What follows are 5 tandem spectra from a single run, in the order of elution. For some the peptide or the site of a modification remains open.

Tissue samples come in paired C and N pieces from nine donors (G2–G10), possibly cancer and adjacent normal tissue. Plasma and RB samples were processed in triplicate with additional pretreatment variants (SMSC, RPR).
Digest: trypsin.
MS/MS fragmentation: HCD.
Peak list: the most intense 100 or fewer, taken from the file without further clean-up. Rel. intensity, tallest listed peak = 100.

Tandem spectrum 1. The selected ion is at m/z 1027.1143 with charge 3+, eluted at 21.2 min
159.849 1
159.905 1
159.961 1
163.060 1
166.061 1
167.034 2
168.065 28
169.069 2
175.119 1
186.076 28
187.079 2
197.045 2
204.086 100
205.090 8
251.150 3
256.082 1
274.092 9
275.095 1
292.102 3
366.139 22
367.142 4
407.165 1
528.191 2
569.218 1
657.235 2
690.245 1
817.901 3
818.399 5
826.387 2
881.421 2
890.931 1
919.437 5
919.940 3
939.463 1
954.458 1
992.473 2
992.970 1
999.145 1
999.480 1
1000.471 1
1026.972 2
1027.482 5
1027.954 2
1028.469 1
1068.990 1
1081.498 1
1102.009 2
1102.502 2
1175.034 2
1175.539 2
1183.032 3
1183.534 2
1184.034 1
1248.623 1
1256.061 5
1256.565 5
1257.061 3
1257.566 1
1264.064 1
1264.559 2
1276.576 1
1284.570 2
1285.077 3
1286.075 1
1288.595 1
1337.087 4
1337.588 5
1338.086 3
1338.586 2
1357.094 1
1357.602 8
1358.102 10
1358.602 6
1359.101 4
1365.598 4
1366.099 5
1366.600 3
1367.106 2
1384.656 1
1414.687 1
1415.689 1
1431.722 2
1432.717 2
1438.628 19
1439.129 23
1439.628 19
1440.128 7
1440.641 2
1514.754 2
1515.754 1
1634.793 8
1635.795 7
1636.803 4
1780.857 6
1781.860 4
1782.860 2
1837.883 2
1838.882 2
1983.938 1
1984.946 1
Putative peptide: IHQNITYQVC[Carbamidomethyl]R carrying about 1648 Da of N-glycan of unsettled composition 90%
Precursor neutral mass: 3078.321 Da
Peak identities: 168.065 ox HexNAc-2H2O, 169.069 ox HexNAc-2H2O iso1, 175.119 y1+, 186.076 ox HexNAc-H2O, 187.079 ox HexNAc-H2O iso1, 204.086 ox HexNAc, 205.090 ox HexNAc iso1, 251.150 b2+, 366.139 ox HexHexNAc, 367.142 ox HexHexNAc iso1, 528.191 ox Hex2HexNAc, 817.901 Y1++, 818.399 Y1++ iso1, 826.387 y6+, 890.931 Y1+Fuc++, 919.437 Y2++, 919.940 Y2++ iso1, 992.473 Y2+Fuc++, 992.970 Y2+Fuc++ iso1, 1431.722 Y0+, 1432.717 Y0+ iso1, 1634.793 Y1+, 1635.795 Y1+ iso1, 1636.803 Y1+ iso2, 1780.857 Y1+Fuc+, 1781.860 Y1+Fuc+ iso1, 1782.860 Y1+Fuc+ iso2, 1837.883 Y2+, 1838.882 Y2+ iso1, 1983.938 Y2+Fuc+, 1984.946 Y2+Fuc+ iso1

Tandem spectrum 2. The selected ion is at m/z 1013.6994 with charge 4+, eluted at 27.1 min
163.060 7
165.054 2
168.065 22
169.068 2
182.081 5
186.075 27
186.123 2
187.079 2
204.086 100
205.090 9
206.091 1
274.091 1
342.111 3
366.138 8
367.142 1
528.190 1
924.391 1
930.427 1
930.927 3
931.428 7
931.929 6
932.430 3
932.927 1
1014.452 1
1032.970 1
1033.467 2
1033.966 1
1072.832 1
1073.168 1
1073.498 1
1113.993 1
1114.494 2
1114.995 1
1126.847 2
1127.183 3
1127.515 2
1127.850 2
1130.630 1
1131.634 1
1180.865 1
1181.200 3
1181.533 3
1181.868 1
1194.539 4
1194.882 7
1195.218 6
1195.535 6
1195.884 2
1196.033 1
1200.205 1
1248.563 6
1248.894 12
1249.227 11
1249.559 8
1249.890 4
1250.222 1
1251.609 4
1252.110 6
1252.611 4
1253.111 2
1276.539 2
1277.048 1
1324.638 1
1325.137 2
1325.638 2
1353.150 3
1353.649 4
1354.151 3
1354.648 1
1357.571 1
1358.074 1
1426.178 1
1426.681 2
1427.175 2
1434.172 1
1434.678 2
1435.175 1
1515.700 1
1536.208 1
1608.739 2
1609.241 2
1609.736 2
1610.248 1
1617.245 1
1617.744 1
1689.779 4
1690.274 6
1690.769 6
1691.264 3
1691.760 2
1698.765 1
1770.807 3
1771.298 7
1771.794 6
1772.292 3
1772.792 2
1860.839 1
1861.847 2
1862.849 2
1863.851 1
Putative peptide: none found
Precursor neutral mass: 4050.768 Da

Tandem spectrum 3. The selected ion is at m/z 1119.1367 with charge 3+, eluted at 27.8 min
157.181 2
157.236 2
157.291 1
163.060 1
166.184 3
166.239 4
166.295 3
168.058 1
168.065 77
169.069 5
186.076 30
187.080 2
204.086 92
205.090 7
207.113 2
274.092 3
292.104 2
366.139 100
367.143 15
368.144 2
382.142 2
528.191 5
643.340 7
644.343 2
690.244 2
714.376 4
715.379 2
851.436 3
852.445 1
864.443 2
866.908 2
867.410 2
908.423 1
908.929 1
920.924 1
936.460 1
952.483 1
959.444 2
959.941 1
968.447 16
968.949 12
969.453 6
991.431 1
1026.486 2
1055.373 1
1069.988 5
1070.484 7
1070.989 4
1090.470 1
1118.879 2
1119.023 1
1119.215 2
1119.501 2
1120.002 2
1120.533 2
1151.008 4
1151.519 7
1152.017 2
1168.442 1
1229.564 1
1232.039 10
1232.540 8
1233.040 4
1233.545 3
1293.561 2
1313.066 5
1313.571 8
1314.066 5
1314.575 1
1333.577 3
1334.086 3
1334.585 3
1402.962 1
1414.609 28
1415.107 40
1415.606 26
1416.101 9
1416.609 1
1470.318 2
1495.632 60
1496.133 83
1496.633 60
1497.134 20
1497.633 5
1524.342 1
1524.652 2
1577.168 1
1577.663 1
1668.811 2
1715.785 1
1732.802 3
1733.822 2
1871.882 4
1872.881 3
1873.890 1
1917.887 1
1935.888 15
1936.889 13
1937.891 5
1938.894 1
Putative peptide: SFM[Oxidation]VNWTHAPGNVEK plus an N-glycan near 1623 Da; its composition is open 90%
Precursor neutral mass: 3354.388 Da
Peak identities: 168.065 ox HexNAc-2H2O, 169.069 ox HexNAc-2H2O iso1, 186.076 ox HexNAc-H2O, 187.080 ox HexNAc-H2O iso1, 204.086 ox HexNAc, 205.090 ox HexNAc iso1, 207.113 a2+, 366.139 ox HexHexNAc, 367.143 ox HexHexNAc iso1, 368.144 ox HexHexNAc iso2, 382.142 b3+, 528.191 ox Hex2HexNAc, 643.340 y6+, 644.343 y6+ iso1, 714.376 y7+, 715.379 y7+ iso1, 851.436 y8+, 852.445 y8+ iso1, 866.908 Y0++, 867.410 Y0++ iso1, 952.483 y9+, 968.447 Y1++, 968.949 Y1++ iso1, 969.453 Y1++ iso2, 1069.988 Y2++, 1070.484 Y2++ iso1, 1070.989 Y2++ iso2, 1090.470 b9+, 1151.008 Y3++, 1151.519 Y3++ iso1, 1152.017 Y3++ iso2, 1232.039 Y4++, 1232.540 Y4++ iso1, 1233.040 Y4++ iso2, 1233.545 Y4++ iso3, 1313.066 Y5++, 1313.571 Y5++ iso1, 1314.066 Y5++ iso2, 1314.575 Y5++ iso3, 1732.802 Y0+, 1935.888 Y1+, 1936.889 Y1+ iso1, 1937.891 Y1+ iso2, 1938.894 Y1+ iso3

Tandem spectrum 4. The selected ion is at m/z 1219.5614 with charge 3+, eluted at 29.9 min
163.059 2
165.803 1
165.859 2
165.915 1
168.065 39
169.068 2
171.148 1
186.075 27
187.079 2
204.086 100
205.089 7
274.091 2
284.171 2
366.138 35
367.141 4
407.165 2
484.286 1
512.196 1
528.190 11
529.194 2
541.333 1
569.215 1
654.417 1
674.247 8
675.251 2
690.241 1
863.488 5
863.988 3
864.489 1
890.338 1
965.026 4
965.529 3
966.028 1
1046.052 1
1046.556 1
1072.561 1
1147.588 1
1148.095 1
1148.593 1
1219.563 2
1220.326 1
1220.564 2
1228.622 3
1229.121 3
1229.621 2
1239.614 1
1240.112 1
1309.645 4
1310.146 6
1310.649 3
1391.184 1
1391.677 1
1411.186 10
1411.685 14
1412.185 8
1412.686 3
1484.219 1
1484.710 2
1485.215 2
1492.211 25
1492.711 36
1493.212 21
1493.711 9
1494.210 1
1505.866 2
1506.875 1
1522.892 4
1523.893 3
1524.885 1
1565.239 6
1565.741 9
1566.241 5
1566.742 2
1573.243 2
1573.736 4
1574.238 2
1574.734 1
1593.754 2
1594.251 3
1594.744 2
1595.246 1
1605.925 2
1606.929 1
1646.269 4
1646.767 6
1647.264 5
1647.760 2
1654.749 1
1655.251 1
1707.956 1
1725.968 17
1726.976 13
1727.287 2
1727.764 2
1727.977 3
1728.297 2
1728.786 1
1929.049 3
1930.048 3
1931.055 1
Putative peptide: VVTVAALGTN[Glycan:HexNAc5Hex6Fuc1]ISIHK 90%
Error: +0.8 ppm
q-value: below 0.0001
Precursor neutral mass: 3655.662 Da
Peak identities: 168.065 ox HexNAc-2H2O, 169.068 ox HexNAc-2H2O iso1, 186.075 ox HexNAc-H2O, 187.079 ox HexNAc-H2O iso1, 204.086 ox HexNAc, 205.089 ox HexNAc iso1, 284.171 y2+, 366.138 ox HexHexNAc, 367.141 ox HexHexNAc iso1, 484.286 y4+, 512.196 ox HexHexNAcFuc, 528.190 ox Hex2HexNAc, 529.194 ox Hex2HexNAc iso1, 541.333 b6+, 863.488 Y1++, 863.988 Y1++ iso1, 864.489 Y1++ iso2, 965.026 Y2++, 965.529 Y2++ iso1, 966.028 Y2++ iso2, 1219.563 precursor+++, 1522.892 Y0+, 1523.893 Y0+ iso1, 1524.885 Y0+ iso2, 1725.968 Y1+, 1726.976 Y1+ iso1, 1727.977 Y1+ iso2, 1929.049 Y2+, 1930.048 Y2+ iso1, 1931.055 Y2+ iso2

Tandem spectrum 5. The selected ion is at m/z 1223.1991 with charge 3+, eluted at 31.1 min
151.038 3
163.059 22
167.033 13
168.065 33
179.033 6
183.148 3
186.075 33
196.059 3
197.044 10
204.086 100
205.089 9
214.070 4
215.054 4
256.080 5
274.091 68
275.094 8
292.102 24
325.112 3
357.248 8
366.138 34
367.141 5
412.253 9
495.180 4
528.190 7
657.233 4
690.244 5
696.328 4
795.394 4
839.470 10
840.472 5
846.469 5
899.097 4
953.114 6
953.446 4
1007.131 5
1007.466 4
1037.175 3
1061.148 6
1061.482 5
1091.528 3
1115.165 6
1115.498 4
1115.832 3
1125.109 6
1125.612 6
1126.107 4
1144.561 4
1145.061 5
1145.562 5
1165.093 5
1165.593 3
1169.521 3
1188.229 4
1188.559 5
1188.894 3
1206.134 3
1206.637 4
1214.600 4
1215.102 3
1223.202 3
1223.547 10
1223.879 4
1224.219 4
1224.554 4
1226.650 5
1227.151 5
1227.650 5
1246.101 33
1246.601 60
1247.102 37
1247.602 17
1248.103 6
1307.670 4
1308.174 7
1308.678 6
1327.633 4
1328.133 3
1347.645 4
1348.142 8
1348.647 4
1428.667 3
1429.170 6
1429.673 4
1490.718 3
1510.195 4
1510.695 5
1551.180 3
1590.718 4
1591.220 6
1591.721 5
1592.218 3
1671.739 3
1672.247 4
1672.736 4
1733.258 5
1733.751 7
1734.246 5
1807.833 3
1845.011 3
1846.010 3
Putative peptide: DSSGVIHVM[Oxidation]LNGSEPTGAYPIK plus an N-glycan near 1378 Da; its composition is open, taking the precursor as the M+1 isotope peak 90%
Precursor neutral mass: 3666.575 Da
Peak identities: 168.065 ox HexNAc-2H2O, 186.075 ox HexNAc-H2O, 204.086 ox HexNAc, 205.089 ox HexNAc iso1, 357.248 y3+, 366.138 ox HexHexNAc, 367.141 ox HexHexNAc iso1, 528.190 ox Hex2HexNAc, 696.328 b7+, 795.394 b8+, 846.469 y8+, 1144.561 Y0++, 1145.061 Y0++ iso1, 1145.562 Y0++ iso2, 1246.101 Y1++, 1246.601 Y1++ iso1, 1247.102 Y1++ iso2, 1247.602 Y1++ iso3, 1347.645 Y2++, 1348.142 Y2++ iso1, 1348.647 Y2++ iso2, 1428.667 Y3++, 1429.170 Y3++ iso1, 1429.673 Y3++ iso2, 1590.718 Y5++, 1591.220 Y5++ iso1, 1591.721 Y5++ iso2, 1592.218 Y5++ iso3